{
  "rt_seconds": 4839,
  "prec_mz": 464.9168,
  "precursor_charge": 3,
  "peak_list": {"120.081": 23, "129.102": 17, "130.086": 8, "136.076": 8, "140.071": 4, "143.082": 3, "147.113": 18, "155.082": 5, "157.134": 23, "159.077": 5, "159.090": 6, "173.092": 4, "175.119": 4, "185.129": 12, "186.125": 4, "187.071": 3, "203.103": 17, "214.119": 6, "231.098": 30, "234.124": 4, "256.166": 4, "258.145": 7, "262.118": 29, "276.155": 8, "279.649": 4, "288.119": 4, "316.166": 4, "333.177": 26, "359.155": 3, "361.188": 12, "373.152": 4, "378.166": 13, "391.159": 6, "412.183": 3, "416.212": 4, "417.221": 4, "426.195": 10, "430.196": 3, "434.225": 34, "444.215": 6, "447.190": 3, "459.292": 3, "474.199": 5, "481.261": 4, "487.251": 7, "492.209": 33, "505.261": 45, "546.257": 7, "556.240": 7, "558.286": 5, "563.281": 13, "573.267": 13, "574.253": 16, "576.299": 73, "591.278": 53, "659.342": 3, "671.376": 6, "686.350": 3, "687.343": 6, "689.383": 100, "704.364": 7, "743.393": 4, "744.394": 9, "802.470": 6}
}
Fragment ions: 120.081 = immonium F, 129.102 = y1-H2O, 130.086 = y1-NH3, 143.082 = int(AA), 147.113 = y1, 155.082 = int(AT-H2O), 157.134 = int(LA-CO), 159.077 = int(TG), 173.092 = int(AT), 185.129 = int(LA), 186.125 = int(NV-CO), 187.071 = int(GE), 203.103 = a2, 214.119 = int(NV), 231.098 = b2, 234.124 = int(FN-CO), 256.166 = int(LAA), 258.145 = y2-H2O, 262.118 = int(FN), 276.155 = y2, 279.649 = y6-H2O++, 288.119 = int(TGE), 333.177 = y3, 359.155 = int(ATGE), 361.188 = int(FNV), 373.152 = int(EFN-H2O), 378.166 = b3, 391.159 = int(EFN), 416.212 = y4-H2O, 434.225 = y4, 474.199 = b4-H2O, 487.251 = y5-H2O, 492.209 = b4, 505.261 = y5, 558.286 = y6-H2O, 563.281 = a5, 573.267 = b5-H2O, 574.253 = b5-NH3, 576.299 = y6, 591.278 = b5, 671.376 = y7-H2O, 686.350 = b6-H2O, 689.383 = y7, 704.364 = b6, 802.470 = y8
Match: TEFNVILAATGEK - firm, 99%
Chemical formula: C62H101N15O21 | Theoretical neutral mass: 1391.7296 Da | Cleavages seen: 11 of 12 | Protein match: Large ribosomal subunit protein bL12 (rplL, A0A3G8M2Y0) | Position in protein: 57-69

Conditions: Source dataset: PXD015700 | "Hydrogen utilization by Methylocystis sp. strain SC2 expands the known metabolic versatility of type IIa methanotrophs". The sample material stems from Methylocystis hydrogenophila. Sample conditions: strain: SC2; material: cells. Peptides were produced with trypsin as the protease. Instrument of acquisition: Q Exactive.